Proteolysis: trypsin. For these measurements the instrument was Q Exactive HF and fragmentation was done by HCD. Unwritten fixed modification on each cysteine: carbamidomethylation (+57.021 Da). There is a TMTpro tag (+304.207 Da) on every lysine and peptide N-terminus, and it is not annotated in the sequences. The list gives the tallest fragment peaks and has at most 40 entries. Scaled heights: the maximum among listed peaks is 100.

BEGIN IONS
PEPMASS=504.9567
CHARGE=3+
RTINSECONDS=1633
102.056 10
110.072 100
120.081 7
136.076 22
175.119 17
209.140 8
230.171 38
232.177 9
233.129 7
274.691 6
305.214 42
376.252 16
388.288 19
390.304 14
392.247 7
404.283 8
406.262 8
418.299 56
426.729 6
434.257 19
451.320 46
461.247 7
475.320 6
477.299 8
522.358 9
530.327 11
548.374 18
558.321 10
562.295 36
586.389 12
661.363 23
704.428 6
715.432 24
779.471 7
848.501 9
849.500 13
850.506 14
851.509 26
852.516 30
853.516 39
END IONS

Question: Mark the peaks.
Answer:
* 110.072 = imm H
* 418.299 = b1+
* 305.214 = whole tag
* 562.295 = y5+
* 715.432 = b4+
* 661.363 = y6+
* 175.119 = y1+
* 390.304 = a1+
* 586.389 = b3+
* 102.056 = imm E
* 461.247 = y4+

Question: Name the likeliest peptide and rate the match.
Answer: IPAEHVTATNR (good, 90%)

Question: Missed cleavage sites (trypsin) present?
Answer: Missed cleavages: none.

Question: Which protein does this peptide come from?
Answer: (thale cress) hypothetical protein (AT9943_LOCUS18664, A0A7G2F6T4), residues 606 to 616 (not unique: other genes encoding it, 4).

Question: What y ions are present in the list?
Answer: y1, y4, y5 and y6.